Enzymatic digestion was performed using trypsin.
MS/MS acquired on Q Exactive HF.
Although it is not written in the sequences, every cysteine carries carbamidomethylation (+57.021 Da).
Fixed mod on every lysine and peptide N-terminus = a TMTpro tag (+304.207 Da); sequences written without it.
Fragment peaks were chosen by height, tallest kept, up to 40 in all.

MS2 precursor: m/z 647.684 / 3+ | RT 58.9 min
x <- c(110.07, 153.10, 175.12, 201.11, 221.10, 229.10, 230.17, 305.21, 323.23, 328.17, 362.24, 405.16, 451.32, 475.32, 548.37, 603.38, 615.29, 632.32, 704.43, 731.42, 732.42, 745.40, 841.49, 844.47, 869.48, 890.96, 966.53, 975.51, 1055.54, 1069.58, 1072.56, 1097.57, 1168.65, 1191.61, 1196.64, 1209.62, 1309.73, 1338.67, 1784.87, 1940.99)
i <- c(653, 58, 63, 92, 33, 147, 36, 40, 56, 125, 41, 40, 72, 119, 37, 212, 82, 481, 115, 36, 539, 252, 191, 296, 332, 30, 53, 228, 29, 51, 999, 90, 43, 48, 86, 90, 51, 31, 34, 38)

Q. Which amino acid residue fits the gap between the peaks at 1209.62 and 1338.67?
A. Subtraction gives 129.05, which matches the residue mass of glutamate (E) (129.04).

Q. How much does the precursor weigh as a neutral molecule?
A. Subtract 1.00728 from the m/z and multiply the result by 3: 1940.030 Da.

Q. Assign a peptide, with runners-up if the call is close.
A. GLQEHPMVLPICSR - 99%

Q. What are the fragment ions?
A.
1072.56: y9
110.07: imm(H)
732.42: b4
632.32: y5
869.48: b5
844.47: y7
745.40: y6
975.51: y8
603.38: b3
841.49: a5
229.10: internal-PM
328.17: internal-PMV
475.32: b2
704.43: a4
201.11: internal-PM-CO
1209.62: y10
1097.57: b7
1196.64: b8
615.29: y5-NH3
175.12: y1
966.53: b6
1309.73: b9
1069.58: a7
1191.61: y10-H2O
1168.65: a8
362.24: b1
305.21: intact tag
405.16: y3-NH3
1338.67: y11
1055.54: y9-NH3

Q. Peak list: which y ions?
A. y1, y5, y6, y7, y8, y9, y10 and y11.

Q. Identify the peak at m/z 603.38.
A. That peak, m/z 603.38, is b3: the first 3 residues (GLQ), charge 1+.

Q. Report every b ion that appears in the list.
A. b1, b2, b3, b4, b5, b6, b7, b8 and b9.